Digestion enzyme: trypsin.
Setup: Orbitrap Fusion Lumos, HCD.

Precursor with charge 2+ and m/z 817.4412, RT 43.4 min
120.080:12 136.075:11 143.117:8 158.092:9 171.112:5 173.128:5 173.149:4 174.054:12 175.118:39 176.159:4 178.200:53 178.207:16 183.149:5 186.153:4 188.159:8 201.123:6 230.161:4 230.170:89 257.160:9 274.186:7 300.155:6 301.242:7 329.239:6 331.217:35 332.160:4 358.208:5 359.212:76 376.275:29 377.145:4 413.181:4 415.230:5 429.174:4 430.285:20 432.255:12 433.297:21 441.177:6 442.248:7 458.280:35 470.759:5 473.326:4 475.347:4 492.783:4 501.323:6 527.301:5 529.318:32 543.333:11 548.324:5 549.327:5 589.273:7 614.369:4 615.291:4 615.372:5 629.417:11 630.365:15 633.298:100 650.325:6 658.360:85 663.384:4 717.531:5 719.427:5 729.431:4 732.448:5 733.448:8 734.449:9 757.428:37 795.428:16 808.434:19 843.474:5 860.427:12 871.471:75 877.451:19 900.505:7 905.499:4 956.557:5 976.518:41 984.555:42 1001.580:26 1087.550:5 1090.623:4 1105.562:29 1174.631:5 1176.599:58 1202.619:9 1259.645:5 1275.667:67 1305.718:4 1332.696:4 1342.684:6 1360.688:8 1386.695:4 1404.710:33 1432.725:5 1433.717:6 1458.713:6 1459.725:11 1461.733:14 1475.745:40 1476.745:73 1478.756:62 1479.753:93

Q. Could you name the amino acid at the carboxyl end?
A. The residue is arginine (R).

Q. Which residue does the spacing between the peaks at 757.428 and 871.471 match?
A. Here the gap is 114.043, a match for asparagine (N) with its residue mass of 114.043.

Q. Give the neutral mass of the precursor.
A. In daltons, 1632.868, from (m/z − 1.00728) × 2.

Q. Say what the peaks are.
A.
- y1, 175.12
- y2, 274.19
- y4, 432.26
- y5, 650.33
- y7, 877.45
- y8, 976.52
- y9, 1105.56
- y10, 1176.60
- y11, 1275.67
- b1, 359.21
- b2, 458.28
- b3, 529.32
- b4, 658.36
- b5, 757.43
- b6, 871.47
- b7, 984.56
- b8, 1202.62
- b9, 1259.65
- b10, 1360.69
- y1-NH3, 158.09
- y2-NH3, 257.16
- y3-NH3, 358.21
- y4-NH3, 415.23
- y5-NH3, 633.30
- y7-NH3, 860.43
- y9-H2O, 1087.55
- b10-H2O, 1342.68
- a1, 331.22
- a2, 430.29
- a3, 501.32
- a4, 630.37
- a5, 729.43
- a6, 843.47
- a7, 956.56
- a8, 1174.63
- a10, 1332.70
- precursor-H2O 2+, 808.43
- internal-VA-CO, 143.12
- internal-VA, 171.11
- internal-TV-CO, 173.13
- internal-TV, 201.12
- internal-VAE, 300.16
- internal-LW(diox), 332.16
- internal-W(diox)GT, 377.15
- intact tag, 230.17

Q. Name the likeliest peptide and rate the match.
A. (tmt)-EVAEVNLW(diox)GTVR (prob. 0.90)